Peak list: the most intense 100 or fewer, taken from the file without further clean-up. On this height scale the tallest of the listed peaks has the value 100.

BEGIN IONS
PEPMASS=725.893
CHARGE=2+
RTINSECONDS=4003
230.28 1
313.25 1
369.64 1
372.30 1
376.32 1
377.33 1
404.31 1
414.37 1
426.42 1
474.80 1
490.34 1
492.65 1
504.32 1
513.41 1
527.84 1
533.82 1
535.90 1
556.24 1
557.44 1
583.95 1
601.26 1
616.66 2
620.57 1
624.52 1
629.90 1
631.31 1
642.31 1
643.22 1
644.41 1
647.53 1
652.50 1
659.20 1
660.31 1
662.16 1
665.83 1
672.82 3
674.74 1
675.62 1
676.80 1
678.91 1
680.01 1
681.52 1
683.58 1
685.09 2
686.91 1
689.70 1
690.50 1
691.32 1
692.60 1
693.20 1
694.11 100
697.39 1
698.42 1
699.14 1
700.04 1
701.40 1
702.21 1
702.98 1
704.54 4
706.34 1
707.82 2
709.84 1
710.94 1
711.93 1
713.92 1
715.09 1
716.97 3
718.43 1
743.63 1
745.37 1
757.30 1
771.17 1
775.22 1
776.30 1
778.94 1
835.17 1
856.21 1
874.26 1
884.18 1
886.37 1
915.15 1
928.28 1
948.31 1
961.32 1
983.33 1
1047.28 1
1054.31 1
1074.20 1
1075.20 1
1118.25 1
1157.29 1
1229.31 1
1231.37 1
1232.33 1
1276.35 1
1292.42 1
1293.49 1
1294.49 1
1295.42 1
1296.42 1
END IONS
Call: (+229.16)-M(+15.99)ISEELVAASR
Conf.: 0.90
Mods: a TMT 6/10/11-plex tag on the N-terminus and oxidation on M1
Calculated mass: 1449.7700 Da
Intensity explained: 2%
Bond coverage: 0 of 10
Observed mass: 1449.771 Da
Assigned peaks: 716.97 (parent-H2O++)

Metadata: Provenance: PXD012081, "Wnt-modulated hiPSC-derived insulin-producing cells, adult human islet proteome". The sample was obtained from Homo sapiens. Conditions of this sample: run type: fraction series; material: hiPSC-derived pancreatic endocrine cells and adult pancreatic islets (mixed in TMT pool); extract: basic pH reversed-phase peptide fraction. Digest: trypsin. Instrument: Orbitrap Fusion, CID. The fragment scans are low resolution (about ±0.5 m/z).